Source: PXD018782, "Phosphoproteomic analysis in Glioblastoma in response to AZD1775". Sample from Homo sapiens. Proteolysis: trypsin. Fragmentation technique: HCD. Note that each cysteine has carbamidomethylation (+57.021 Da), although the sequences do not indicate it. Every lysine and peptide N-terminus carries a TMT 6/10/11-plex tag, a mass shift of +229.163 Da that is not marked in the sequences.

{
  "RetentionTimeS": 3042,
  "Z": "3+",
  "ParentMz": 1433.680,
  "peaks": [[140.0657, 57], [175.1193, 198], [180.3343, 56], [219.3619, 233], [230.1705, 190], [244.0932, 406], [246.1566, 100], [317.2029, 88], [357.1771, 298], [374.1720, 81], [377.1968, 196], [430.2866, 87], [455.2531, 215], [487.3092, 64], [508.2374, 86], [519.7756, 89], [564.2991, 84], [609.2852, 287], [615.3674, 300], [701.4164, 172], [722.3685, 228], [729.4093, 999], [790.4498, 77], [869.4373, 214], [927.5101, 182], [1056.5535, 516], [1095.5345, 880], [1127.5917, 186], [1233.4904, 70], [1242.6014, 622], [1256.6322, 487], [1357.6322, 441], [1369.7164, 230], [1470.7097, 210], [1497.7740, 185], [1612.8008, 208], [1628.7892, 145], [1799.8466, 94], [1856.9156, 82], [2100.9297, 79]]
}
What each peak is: 175.1193 is y1 +R, 246.1566 is y2 +A, 377.1968 is y3 +M, 508.2374 is y4 +M, 609.2852 is y5 +T, 722.3685 is y6 +L, 869.4373 is y7 +F, 1095.5345 is y9 +PE, 1242.6014 is y10 +F, 1357.6322 is y11 +D, 1470.7097 is y12 +I, 1628.7892 is y14 +GT, 1799.8466 is y16 +GN, 2100.9297 is y19 +DAD, 317.2029 is b1 +S, 430.2866 is b2 +L, 487.3092 is b3 +G, 615.3674 is b4 +Q, 729.4093 is b5 +N, 927.5101 is b7 +PT, 1056.5535 is b8 +E, 1127.5917 is b9 +A, 1256.6322 is b10 +E, 1369.7164 is b11 +L, 1497.7740 is b12 +Q, 1612.8008 is b13 +D, 1856.9156 is b15 +MI, 701.4164 is a5, 244.0932 is internal QD, 357.1771 is internal LQD, 374.1720 is internal FPE, 230.1705 is intact tag
Assignment: SLGQNPTEAELQDMINEVDADGNGTIDFPEFLTMMAR
Probability correct: 0.99
Formula: C180[13C]4H289N46[15N]O65S3
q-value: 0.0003
Order taken from the database: P6-T7, M14-I15, N16-V18, D19-D21, G22-N23, G24-T25, P29-E30